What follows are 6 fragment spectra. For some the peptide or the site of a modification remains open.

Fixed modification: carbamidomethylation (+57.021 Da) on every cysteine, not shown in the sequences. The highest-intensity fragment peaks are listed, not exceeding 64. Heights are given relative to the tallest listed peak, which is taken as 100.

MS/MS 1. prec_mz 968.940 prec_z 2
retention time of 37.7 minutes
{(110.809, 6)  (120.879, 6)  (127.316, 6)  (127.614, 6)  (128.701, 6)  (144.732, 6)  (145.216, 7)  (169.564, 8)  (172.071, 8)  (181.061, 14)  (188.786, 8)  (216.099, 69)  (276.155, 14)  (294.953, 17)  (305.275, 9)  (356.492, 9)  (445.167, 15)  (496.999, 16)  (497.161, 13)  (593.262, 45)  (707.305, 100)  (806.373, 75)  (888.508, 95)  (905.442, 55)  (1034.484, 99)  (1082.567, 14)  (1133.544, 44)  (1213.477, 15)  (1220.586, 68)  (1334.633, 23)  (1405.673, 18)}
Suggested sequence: SQNDSANSVEVVNGMEEK
Match confidence: 0.99
Peak annotations:
{(110.809, 6)[unknown]  (120.879, 6)[unknown]  (127.316, 6)[unknown]  (127.614, 6)[unknown]  (128.701, 6)[unknown]  (144.732, 6)[unknown]  (145.216, 7)[unknown]  (169.564, 8)[unknown]  (172.071, 8)[internal NG]  (181.061, 14)[unknown]  (188.786, 8)[unknown]  (216.099, 69)[b2+]  (276.155, 14)[y2+]  (294.953, 17)[unknown]  (305.275, 9)[unknown]  (356.492, 9)[unknown]  (445.167, 15)[b4+]  (496.999, 16)[unknown]  (497.161, 13)[unknown]  (593.262, 45)[y5+]  (707.305, 100)[y6+]  (806.373, 75)[y7+]  (888.508, 95)[unknown]  (905.442, 55)[y8+]  (1034.484, 99)[y9+]  (1082.567, 14)[unknown]  (1133.544, 44)[y10+]  (1213.477, 15)[unknown]  (1220.586, 68)[y11+]  (1334.633, 23)[y12+]  (1405.673, 18)[y13+]}

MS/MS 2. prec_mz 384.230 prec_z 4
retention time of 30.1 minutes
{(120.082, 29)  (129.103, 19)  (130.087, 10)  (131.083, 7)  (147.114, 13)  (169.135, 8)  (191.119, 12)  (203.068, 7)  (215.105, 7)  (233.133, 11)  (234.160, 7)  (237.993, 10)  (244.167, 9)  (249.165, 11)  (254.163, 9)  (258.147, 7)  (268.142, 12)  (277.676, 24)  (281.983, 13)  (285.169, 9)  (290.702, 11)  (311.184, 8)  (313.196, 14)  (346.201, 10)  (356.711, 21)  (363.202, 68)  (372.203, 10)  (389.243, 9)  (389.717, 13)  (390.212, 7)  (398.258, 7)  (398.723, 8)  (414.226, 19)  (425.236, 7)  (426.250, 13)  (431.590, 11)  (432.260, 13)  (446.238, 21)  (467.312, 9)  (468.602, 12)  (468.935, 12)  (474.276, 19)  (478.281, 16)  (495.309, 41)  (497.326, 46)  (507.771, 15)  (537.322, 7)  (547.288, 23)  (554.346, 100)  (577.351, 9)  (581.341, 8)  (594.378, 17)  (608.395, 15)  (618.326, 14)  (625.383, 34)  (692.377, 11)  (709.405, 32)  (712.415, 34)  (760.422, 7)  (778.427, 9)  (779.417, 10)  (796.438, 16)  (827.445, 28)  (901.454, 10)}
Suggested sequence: IQRPLVDSAGPRPK
Match confidence: 0.99
Peak annotations:
{(120.082, 29)[unknown]  (129.103, 19)[y1-H2O+]  (130.087, 10)[y1-NH3+]  (131.083, 7)[unknown]  (147.114, 13)[y1+]  (169.135, 8)[unknown]  (191.119, 12)[b3-NH3++]  (203.068, 7)[internal DS]  (215.105, 7)[internal VD]  (233.133, 11)[unknown]  (234.160, 7)[unknown]  (237.993, 10)[unknown]  (244.167, 9)[y2+]  (249.165, 11)[y4++]  (254.163, 9)[internal RP]  (258.147, 7)[unknown]  (268.142, 12)[unknown]  (277.676, 24)[y5++]  (281.983, 13)[unknown]  (285.169, 9)[internal QR]  (290.702, 11)[unknown]  (311.184, 8)[internal GPR]  (313.196, 14)[y6++]  (346.201, 10)[unknown]  (356.711, 21)[y7++]  (363.202, 68)[unknown]  (372.203, 10)[unknown]  (389.243, 9)[unknown]  (389.717, 13)[unknown]  (390.212, 7)[unknown]  (398.258, 7)[b3+]  (398.723, 8)[unknown]  (414.226, 19)[y8++]  (425.236, 7)[unknown]  (426.250, 13)[unknown]  (431.590, 11)[y12+++]  (432.260, 13)[unknown]  (446.238, 21)[unknown]  (467.312, 9)[a4+]  (468.602, 12)[unknown]  (468.935, 12)[unknown]  (474.276, 19)[y13+++]  (478.281, 16)[b4-NH3+]  (495.309, 41)[b4+]  (497.326, 46)[y4+]  (507.771, 15)[unknown]  (537.322, 7)[y5-NH3+]  (547.288, 23)[unknown]  (554.346, 100)[y5+]  (577.351, 9)[unknown]  (581.341, 8)[unknown]  (594.378, 17)[unknown]  (608.395, 15)[b5+]  (618.326, 14)[unknown]  (625.383, 34)[y6+]  (692.377, 11)[unknown]  (709.405, 32)[unknown]  (712.415, 34)[y7+]  (760.422, 7)[unknown]  (778.427, 9)[unknown]  (779.417, 10)[unknown]  (796.438, 16)[unknown]  (827.445, 28)[y8+]  (901.454, 10)[unknown]}

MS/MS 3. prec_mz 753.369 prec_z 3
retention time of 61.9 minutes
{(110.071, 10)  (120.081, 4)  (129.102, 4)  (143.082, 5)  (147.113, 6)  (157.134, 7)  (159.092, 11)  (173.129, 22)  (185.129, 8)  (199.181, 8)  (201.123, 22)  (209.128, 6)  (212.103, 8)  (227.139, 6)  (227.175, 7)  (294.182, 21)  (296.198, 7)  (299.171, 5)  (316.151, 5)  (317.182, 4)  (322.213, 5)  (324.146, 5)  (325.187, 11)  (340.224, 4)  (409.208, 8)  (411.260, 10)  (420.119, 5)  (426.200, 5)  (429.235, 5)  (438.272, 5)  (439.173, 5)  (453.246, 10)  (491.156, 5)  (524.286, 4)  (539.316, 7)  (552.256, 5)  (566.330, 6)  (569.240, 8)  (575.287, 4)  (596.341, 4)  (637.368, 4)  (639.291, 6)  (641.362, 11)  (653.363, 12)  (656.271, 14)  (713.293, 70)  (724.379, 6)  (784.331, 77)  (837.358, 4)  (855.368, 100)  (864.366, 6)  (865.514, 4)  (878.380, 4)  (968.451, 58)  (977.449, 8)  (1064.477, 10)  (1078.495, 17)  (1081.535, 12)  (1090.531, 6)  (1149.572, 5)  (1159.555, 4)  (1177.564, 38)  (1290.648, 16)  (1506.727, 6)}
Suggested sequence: LSLDWHPNN[+0.9840]VLLAAGSCDFK
Match confidence: 0.70
Also possible: LSLDWHPN[+0.9840]NVLLAAGSCDFK 0.25
Peak annotations for the first candidate:
{(110.071, 10)[imm. H]  (120.081, 4)[imm. F]  (129.102, 4)[y1-H2O+]  (143.082, 5)[internal AA]  (147.113, 6)[y1+]  (157.134, 7)[internal LA-CO]  (159.092, 11)[imm. W]  (173.129, 22)[a2+]  (185.129, 8)[internal LA]  (199.181, 8)[internal LL-CO]  (201.123, 22)[b2+]  (209.128, 6)[unknown]  (212.103, 8)[internal PN]  (227.139, 6)[unknown]  (227.175, 7)[internal LL]  (294.182, 21)[y2+]  (296.198, 7)[b3-H2O+]  (299.171, 5)[unknown]  (316.151, 5)[internal SLD]  (317.182, 4)[unknown]  (322.213, 5)[unknown]  (324.146, 5)[internal WH]  (325.187, 11)[unknown]  (340.224, 4)[unknown]  (409.208, 8)[y3+]  (411.260, 10)[unknown]  (420.119, 5)[internal GSCD]  (426.200, 5)[internal PNN[+0.9840]V]  (429.235, 5)[b4+]  (438.272, 5)[unknown]  (439.173, 5)[internal DWH]  (453.246, 10)[unknown]  (491.156, 5)[unknown]  (524.286, 4)[unknown]  (539.316, 7)[unknown]  (552.256, 5)[internal LDWH]  (566.330, 6)[unknown]  (569.240, 8)[y4+]  (575.287, 4)[unknown]  (596.341, 4)[unknown]  (637.368, 4)[unknown]  (639.291, 6)[unknown]  (641.362, 11)[unknown]  (653.363, 12)[unknown]  (656.271, 14)[y5+]  (713.293, 70)[y6+]  (724.379, 6)[unknown]  (784.331, 77)[y7+]  (837.358, 4)[y8-H2O+]  (855.368, 100)[y8+]  (864.366, 6)[unknown]  (865.514, 4)[unknown]  (878.380, 4)[unknown]  (968.451, 58)[y9+]  (977.449, 8)[unknown]  (1064.477, 10)[unknown]  (1078.495, 17)[b9+]  (1081.535, 12)[y10+]  (1090.531, 6)[unknown]  (1149.572, 5)[a10+]  (1159.555, 4)[b10-H2O+]  (1177.564, 38)[b10+]  (1290.648, 16)[b11+]  (1506.727, 6)[y14+]}

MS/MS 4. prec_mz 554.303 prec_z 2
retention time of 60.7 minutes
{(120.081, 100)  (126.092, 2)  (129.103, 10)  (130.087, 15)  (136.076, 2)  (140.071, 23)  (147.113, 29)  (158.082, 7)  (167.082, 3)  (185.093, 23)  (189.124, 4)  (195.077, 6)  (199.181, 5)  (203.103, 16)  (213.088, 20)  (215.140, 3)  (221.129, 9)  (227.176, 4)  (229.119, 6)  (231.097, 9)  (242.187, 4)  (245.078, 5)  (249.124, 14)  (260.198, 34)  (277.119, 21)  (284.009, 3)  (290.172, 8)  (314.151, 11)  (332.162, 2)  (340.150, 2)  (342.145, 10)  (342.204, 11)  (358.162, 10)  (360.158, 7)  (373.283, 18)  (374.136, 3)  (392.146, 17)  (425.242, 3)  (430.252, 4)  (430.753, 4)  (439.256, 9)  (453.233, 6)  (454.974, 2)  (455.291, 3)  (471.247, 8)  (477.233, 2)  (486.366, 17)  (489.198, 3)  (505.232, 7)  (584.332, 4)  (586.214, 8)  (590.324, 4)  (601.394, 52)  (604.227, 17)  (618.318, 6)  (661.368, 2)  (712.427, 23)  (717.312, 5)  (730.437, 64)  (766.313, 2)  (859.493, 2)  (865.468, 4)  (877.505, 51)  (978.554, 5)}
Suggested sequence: ETFEDLLLK
Match confidence: 0.99
Peak annotations:
{(120.081, 100)[imm. F]  (126.092, 2)[unknown]  (129.103, 10)[y1-H2O+]  (130.087, 15)[y1-NH3+]  (136.076, 2)[unknown]  (140.071, 23)[unknown]  (147.113, 29)[y1+]  (158.082, 7)[unknown]  (167.082, 3)[unknown]  (185.093, 23)[unknown]  (189.124, 4)[unknown]  (195.077, 6)[unknown]  (199.181, 5)[internal LL-CO]  (203.103, 16)[a2+]  (213.088, 20)[b2-H2O+]  (215.140, 3)[unknown]  (221.129, 9)[internal TF-CO]  (227.176, 4)[internal LL]  (229.119, 6)[internal DL]  (231.097, 9)[b2+]  (242.187, 4)[y2-H2O+]  (245.078, 5)[internal ED]  (249.124, 14)[internal TF]  (260.198, 34)[y2+]  (277.119, 21)[internal FE]  (284.009, 3)[unknown]  (290.172, 8)[unknown]  (314.151, 11)[unknown]  (332.162, 2)[unknown]  (340.150, 2)[internal EDL-H2O]  (342.145, 10)[unknown]  (342.204, 11)[internal DLL]  (358.162, 10)[internal EDL]  (360.158, 7)[b3-H2O+]  (373.283, 18)[y3+]  (374.136, 3)[internal FED-H2O]  (392.146, 17)[internal FED]  (425.242, 3)[unknown]  (430.252, 4)[y7-H2O++]  (430.753, 4)[y7-H2O++ 13C]  (439.256, 9)[y7++]  (453.233, 6)[unknown]  (454.974, 2)[unknown]  (455.291, 3)[internal DLLL]  (471.247, 8)[internal EDLL]  (477.233, 2)[unknown]  (486.366, 17)[y4+]  (489.198, 3)[b4-H2O+]  (505.232, 7)[internal FEDL]  (584.332, 4)[unknown]  (586.214, 8)[unknown]  (590.324, 4)[unknown]  (601.394, 52)[y5+]  (604.227, 17)[b5-H2O+]  (618.318, 6)[unknown]  (661.368, 2)[unknown]  (712.427, 23)[y6-H2O+]  (717.312, 5)[b6-H2O+]  (730.437, 64)[y6+]  (766.313, 2)[unknown]  (859.493, 2)[y7-H2O+]  (865.468, 4)[unknown]  (877.505, 51)[y7+]  (978.554, 5)[y8+]}

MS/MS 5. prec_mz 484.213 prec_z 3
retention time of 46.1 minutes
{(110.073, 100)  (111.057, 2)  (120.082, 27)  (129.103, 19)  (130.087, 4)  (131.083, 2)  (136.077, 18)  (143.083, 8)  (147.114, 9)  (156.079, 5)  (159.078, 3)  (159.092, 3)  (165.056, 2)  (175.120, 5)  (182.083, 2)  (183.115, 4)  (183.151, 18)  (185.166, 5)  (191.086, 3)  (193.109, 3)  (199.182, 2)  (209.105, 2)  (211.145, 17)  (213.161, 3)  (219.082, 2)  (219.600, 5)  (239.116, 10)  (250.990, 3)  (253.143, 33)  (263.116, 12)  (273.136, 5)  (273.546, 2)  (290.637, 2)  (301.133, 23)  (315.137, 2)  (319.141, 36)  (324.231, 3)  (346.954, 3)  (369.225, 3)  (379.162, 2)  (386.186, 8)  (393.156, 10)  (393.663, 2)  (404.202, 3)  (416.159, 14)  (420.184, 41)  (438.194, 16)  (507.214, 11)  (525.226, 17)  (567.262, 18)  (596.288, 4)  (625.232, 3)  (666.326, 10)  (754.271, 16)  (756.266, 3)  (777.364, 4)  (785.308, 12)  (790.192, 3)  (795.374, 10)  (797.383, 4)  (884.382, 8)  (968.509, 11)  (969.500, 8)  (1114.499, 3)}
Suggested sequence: HYHSMEVFTHY
Match confidence: 0.99
Peak annotations:
{(110.073, 100)[imm. H]  (111.057, 2)[unknown]  (120.082, 27)[imm. F]  (129.103, 19)[unknown]  (130.087, 4)[unknown]  (131.083, 2)[unknown]  (136.077, 18)[imm. Y]  (143.083, 8)[unknown]  (147.114, 9)[unknown]  (156.079, 5)[unknown]  (159.078, 3)[unknown]  (159.092, 3)[unknown]  (165.056, 2)[unknown]  (175.120, 5)[unknown]  (182.083, 2)[y1+]  (183.115, 4)[unknown]  (183.151, 18)[unknown]  (185.166, 5)[unknown]  (191.086, 3)[internal SM-CO]  (193.109, 3)[unknown]  (199.182, 2)[unknown]  (209.105, 2)[unknown]  (211.145, 17)[unknown]  (213.161, 3)[unknown]  (219.082, 2)[internal SM]  (219.600, 5)[b3++]  (239.116, 10)[internal TH]  (250.990, 3)[unknown]  (253.143, 33)[unknown]  (263.116, 12)[b4++]  (273.136, 5)[a2+]  (273.546, 2)[unknown]  (290.637, 2)[unknown]  (301.133, 23)[b2+]  (315.137, 2)[unknown]  (319.141, 36)[y2+]  (324.231, 3)[unknown]  (346.954, 3)[unknown]  (369.225, 3)[unknown]  (379.162, 2)[unknown]  (386.186, 8)[internal FTH]  (393.156, 10)[b6++]  (393.663, 2)[unknown]  (404.202, 3)[unknown]  (416.159, 14)[unknown]  (420.184, 41)[y3+]  (438.194, 16)[b3+]  (507.214, 11)[b4-H2O+]  (525.226, 17)[b4+]  (567.262, 18)[y4+]  (596.288, 4)[unknown]  (625.232, 3)[unknown]  (666.326, 10)[y5+]  (754.271, 16)[unknown]  (756.266, 3)[unknown]  (777.364, 4)[y6-H2O+]  (785.308, 12)[b6+]  (790.192, 3)[unknown]  (795.374, 10)[y6+]  (797.383, 4)[unknown]  (884.382, 8)[b7+]  (968.509, 11)[unknown]  (969.500, 8)[unknown]  (1114.499, 3)[b9-H2O+]}

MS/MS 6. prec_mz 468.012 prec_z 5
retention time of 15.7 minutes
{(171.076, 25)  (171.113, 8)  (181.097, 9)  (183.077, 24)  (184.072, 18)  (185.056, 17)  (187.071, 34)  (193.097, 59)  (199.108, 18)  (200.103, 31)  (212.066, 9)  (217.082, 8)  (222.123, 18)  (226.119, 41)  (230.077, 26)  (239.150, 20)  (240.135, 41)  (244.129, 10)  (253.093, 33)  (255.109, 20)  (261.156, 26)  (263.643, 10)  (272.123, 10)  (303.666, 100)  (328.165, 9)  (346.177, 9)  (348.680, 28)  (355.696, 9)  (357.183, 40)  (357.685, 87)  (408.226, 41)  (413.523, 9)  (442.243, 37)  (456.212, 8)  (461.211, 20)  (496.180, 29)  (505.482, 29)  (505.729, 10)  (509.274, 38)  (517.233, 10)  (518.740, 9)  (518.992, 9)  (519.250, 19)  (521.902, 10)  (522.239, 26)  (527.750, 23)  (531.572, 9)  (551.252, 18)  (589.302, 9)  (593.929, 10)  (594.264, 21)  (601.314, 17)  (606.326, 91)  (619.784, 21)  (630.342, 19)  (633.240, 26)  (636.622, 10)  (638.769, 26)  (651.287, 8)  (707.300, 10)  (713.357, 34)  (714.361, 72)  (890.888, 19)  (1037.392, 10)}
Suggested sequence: [+43.0058]-DAAQKTDTSHHDQDHPTFNK
Match confidence: 0.99
Peak annotations:
{(171.076, 25)[unknown]  (171.113, 8)[unknown]  (181.097, 9)[unknown]  (183.077, 24)[unknown]  (184.072, 18)[unknown]  (185.056, 17)[unknown]  (187.071, 34)[unknown]  (193.097, 59)[unknown]  (199.108, 18)[unknown]  (200.103, 31)[unknown]  (212.066, 9)[b2-H2O+]  (217.082, 8)[unknown]  (222.123, 18)[unknown]  (226.119, 41)[unknown]  (230.077, 26)[b2+]  (239.150, 20)[unknown]  (240.135, 41)[unknown]  (244.129, 10)[y2-NH3+]  (253.093, 33)[unknown]  (255.109, 20)[unknown]  (261.156, 26)[y2+]  (263.643, 10)[unknown]  (272.123, 10)[unknown]  (303.666, 100)[y5++]  (328.165, 9)[internal PTF-H2O]  (346.177, 9)[internal PTF]  (348.680, 28)[unknown]  (355.696, 9)[unknown]  (357.183, 40)[unknown]  (357.685, 87)[unknown]  (408.226, 41)[y3+]  (413.523, 9)[y10+++]  (442.243, 37)[unknown]  (456.212, 8)[unknown]  (461.211, 20)[unknown]  (496.180, 29)[internal HDQD]  (505.482, 29)[unknown]  (505.729, 10)[unknown]  (509.274, 38)[y4+]  (517.233, 10)[unknown]  (518.740, 9)[unknown]  (518.992, 9)[unknown]  (519.250, 19)[unknown]  (521.902, 10)[y13+++]  (522.239, 26)[unknown]  (527.750, 23)[unknown]  (531.572, 9)[unknown]  (551.252, 18)[y9++]  (589.302, 9)[y5-NH3+]  (593.929, 10)[y15+++]  (594.264, 21)[unknown]  (601.314, 17)[unknown]  (606.326, 91)[y5+]  (619.784, 21)[y10++]  (630.342, 19)[unknown]  (633.240, 26)[unknown]  (636.622, 10)[y16+++]  (638.769, 26)[unknown]  (651.287, 8)[unknown]  (707.300, 10)[unknown]  (713.357, 34)[unknown]  (714.361, 72)[unknown]  (890.888, 19)[unknown]  (1037.392, 10)[unknown]}

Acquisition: Derived from Homo sapiens. These are HCD spectra.